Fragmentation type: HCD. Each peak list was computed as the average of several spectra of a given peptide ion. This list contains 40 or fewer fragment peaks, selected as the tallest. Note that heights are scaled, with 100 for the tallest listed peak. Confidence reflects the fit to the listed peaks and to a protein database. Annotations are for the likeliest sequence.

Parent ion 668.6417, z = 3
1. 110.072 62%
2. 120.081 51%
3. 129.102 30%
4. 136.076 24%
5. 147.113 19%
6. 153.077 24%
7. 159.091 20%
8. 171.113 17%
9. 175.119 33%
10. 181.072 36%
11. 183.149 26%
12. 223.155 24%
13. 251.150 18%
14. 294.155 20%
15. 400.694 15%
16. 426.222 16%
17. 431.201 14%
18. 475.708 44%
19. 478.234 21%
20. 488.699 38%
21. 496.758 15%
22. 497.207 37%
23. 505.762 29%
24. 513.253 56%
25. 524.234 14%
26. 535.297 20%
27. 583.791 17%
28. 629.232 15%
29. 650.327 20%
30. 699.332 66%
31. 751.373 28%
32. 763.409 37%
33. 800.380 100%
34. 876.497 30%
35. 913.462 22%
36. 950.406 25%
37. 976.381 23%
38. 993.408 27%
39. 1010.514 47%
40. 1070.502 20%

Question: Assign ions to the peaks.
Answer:
110.072 → immonium H
120.081 → immonium F
159.091 → immonium W
175.119 → y1
223.155 → a2
251.150 → b2
400.694 → y6^2
426.222 → y3
488.699 → b8-H2O^2
496.758 → y8-H2O^2
505.762 → y8^2
513.253 → y4
699.332 → y5
800.380 → y6
913.462 → y7
1010.514 → y8

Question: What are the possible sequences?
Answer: HIAHD[Carboxy]FNDPLTWSHNR
P(correct): 0.99
Other possibilities: none close